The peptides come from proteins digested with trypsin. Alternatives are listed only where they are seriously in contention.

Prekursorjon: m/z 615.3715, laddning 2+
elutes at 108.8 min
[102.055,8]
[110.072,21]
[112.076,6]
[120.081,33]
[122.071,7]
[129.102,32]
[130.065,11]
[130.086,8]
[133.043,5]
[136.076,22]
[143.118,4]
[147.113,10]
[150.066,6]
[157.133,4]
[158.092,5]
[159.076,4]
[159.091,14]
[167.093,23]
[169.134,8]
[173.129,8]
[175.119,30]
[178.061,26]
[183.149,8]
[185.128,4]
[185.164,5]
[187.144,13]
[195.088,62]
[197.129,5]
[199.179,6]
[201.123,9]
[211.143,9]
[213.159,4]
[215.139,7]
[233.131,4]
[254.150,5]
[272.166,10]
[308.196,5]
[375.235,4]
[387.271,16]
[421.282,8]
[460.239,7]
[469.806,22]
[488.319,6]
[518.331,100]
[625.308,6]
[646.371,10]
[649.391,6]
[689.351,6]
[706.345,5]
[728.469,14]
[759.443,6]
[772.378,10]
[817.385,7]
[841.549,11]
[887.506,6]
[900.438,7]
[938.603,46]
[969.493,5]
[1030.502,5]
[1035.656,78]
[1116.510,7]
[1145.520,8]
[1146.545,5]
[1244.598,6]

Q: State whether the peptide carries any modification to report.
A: No.

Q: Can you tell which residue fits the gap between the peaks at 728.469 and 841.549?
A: That is a gap of 113.080, so it matches leucine or isoleucine (L/I) (residue mass 113.084).

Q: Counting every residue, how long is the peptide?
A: It contains 11 residues.

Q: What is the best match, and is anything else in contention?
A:
1) GHPPLLLDVLR (firm, 99%)

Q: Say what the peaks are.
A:
- y1+, 175.119
- y3+, 387.271
- y5++, 308.196
- y6+, 728.469
- y7+, 841.549
- y7++, 421.282
- y8+, 938.603
- y8++, 469.806
- y9+, 1035.656
- y9++, 518.331
- b2+, 195.088
- y1-NH3+, 158.092
- a2+, 167.093
- internal PL-CO, 183.149
- internal VL-CO, 185.164
- internal PL, 211.143
- internal VL, 213.159
- internal PPLLLD, 649.391
- Imm-H, 110.072